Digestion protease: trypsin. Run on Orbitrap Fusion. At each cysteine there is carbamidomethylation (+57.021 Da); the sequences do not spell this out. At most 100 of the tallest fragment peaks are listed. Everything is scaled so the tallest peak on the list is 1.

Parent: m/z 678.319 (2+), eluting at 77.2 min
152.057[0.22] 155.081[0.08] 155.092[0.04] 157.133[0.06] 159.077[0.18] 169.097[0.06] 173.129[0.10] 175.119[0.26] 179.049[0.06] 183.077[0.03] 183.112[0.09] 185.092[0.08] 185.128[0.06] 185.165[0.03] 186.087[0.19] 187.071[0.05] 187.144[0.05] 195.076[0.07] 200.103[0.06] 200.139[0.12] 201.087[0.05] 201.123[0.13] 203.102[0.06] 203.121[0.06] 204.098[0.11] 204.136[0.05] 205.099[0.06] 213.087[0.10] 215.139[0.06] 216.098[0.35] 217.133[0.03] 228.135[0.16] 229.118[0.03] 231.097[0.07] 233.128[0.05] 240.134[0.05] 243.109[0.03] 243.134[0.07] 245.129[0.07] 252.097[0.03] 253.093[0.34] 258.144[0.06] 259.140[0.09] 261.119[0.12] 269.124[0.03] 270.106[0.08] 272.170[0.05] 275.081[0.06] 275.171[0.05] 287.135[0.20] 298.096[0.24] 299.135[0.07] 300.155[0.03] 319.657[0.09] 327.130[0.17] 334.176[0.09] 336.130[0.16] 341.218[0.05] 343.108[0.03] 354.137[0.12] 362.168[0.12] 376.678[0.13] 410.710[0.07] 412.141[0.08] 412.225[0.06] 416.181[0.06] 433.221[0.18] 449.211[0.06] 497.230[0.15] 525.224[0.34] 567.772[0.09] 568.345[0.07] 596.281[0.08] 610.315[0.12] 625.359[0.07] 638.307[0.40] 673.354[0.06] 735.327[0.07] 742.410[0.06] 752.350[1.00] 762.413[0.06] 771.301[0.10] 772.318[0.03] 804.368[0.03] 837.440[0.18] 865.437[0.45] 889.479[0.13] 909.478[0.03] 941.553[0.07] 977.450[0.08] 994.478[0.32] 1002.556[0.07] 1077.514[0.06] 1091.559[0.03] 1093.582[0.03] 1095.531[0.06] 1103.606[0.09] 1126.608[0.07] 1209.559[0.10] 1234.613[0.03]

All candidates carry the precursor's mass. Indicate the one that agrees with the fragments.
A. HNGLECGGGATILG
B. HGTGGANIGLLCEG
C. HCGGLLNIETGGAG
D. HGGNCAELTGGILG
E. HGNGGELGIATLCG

Option C. Matched b and y ion counts: 0 for A, 0 for B, 14 for C, 0 for D and 0 for E.

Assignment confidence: 99%
What each peak is: [(186.087, "y3-18"), (204.098, "y3"), (216.098, "internal-TGG"), (228.135, "internal-GGL"), (243.109, "y4-18"), (261.119, "y4"), (275.081, "internal-CGG"), (287.135, "internal-TGGA"), (298.096, "b2"), (341.218, "internal-LLN"), (362.168, "y5"), (376.678, "b7(2+)"), (412.141, "b4"), (433.221, "b8(2+)"), (497.230, "a5"), (525.224, "b5"), (567.772, "b11-18(2+)"), (596.281, "b12-18(2+)"), (610.315, "a6"), (638.307, "b6"), (735.327, "b7-17"), (752.350, "b7"), (837.440, "a8"), (865.437, "b8"), (977.450, "b9-17"), (994.478, "b9"), (1077.514, "b10-18"), (1095.531, "b10"), (1209.559, "b12")]